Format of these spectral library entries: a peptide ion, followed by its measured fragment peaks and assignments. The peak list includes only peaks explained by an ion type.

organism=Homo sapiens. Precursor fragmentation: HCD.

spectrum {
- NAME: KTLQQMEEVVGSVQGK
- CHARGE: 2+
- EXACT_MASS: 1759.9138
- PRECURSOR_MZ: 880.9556
m/e,Abund,label
129.101,0.501,y1-18
130.085,0.108,y1-17
147.111,0.115,y1
186.086,0.075,int(QG)
186.121,0.115,y2-18
187.106,0.066,y2-17
204.132,0.452,y2
212.137,0.120,b2-18
228.132,0.093,int(VQ)
230.147,0.066,b2
242.147,0.104,int(LQ)
257.122,0.085,int(QQ)
314.179,0.425,y3-18
315.161,0.608,y3-17
325.182,0.071,int(TLQ-18)
332.189,0.471,y3
343.192,0.068,int(TLQ)
370.204,0.067,int(LQQ)
431.257,0.255,y4
518.288,0.189,y5
557.301,0.069,y6-18
575.308,1.000,y6
582.323,0.088,b5-17
599.345,0.079,b5
674.376,0.612,y7
730.385,0.103,b6
773.444,0.260,y8
859.425,0.129,b7
871.951,0.101,prec-18^2+
872.448,0.231,prec-17^2+
902.486,0.225,y9
971.444,0.087,b8-17
988.465,0.222,b8
1031.526,0.297,y10
1069.520,0.076,b9-18
1070.510,0.098,b9-17
1087.533,0.348,b9
1162.564,0.330,y11
1186.602,0.247,b10
1243.620,0.072,b11
1273.601,0.175,y12-17
1290.626,0.133,y12
1312.645,0.069,b12-18
1313.648,0.085,b12-18 13C
1330.645,0.072,b12
1411.703,0.073,b13-18
1429.718,0.084,b13
1531.757,0.080,y14
1532.761,0.083,y14 13C
1632.814,0.069,y15
1633.825,0.078,y15 13C
}
Match probability: 0.99

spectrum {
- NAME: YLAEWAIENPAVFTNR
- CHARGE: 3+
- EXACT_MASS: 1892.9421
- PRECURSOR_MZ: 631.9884
m/e,Abund,label
120.081,0.063,immonium F
136.076,0.437,immonium Y
141.102,0.118,int(PA-28)
157.134,0.053,int(LA-28)
158.093,0.031,y1-17
159.092,0.119,immonium W
169.097,0.146,int(PA)
175.119,0.116,y1
185.128,0.047,int(LA)
201.087,0.045,int(AE)
212.103,0.048,int(NP)
216.098,0.031,int(TN)
226.082,0.131,int(EN-18)
243.134,0.056,int(IE)
244.093,0.064,int(EN)
249.160,0.496,a2
258.124,0.053,int(WA)
268.166,0.053,int(PAV)
272.136,0.063,y2-17
277.154,0.201,b2
289.161,0.045,y2
314.171,0.035,int(LAE)
348.193,0.065,b3
357.177,0.040,int(IEN)
369.154,0.049,int(AEW-18)
373.183,0.041,y3-17
387.166,0.102,int(AEW)
390.209,0.232,y3
402.722,0.123,y7^2+
458.203,0.086,int(AEWA)
477.238,0.051,b4
519.268,0.059,y4-18
520.252,0.078,y4-17
537.278,0.882,y4
619.319,0.055,y5-17
636.346,1.000,y5
645.302,0.030,b5-18
663.308,0.045,b5
707.381,0.263,y6
734.350,0.132,b6
787.411,0.042,y7-17
804.435,0.550,y7
847.438,0.058,b7
918.478,0.080,y8
976.474,0.043,b8
1030.497,0.029,y9-17
1047.522,0.060,y9
1073.495,0.046,b9-17
1090.522,0.081,b9
}
Match probability: 0.99